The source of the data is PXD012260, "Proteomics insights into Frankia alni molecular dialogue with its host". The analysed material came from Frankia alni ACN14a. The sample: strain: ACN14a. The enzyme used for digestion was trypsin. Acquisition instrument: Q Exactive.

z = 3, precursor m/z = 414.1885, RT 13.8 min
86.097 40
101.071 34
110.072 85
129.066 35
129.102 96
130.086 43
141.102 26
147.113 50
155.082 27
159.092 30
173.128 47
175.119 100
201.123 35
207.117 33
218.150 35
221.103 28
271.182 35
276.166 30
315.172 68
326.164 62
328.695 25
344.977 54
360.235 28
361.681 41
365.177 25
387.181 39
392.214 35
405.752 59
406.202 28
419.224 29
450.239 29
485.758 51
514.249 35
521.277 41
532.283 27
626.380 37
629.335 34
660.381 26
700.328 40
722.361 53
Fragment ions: 175.119 -> y(1), 276.166 -> y(2), 207.117 -> y(3)^2+, 365.177 -> y(8)^3+, 221.103 -> b(2)-CH4SO, 110.072 -> imm(H), 159.092 -> imm(W)
Possible identities:
* M(ox)HEEWVHTR (confidence 90%)
Theoretical neutral mass: 1239.5455 Da
Precursor error: -1.5 ppm
Bond coverage: 4 of 8
Source protein: Integral membrane export protein (FRAAL0423, Q0RTK0)
Location: 626-634
Protein's organism: Frankia alni
Observed mass: 1239.544 Da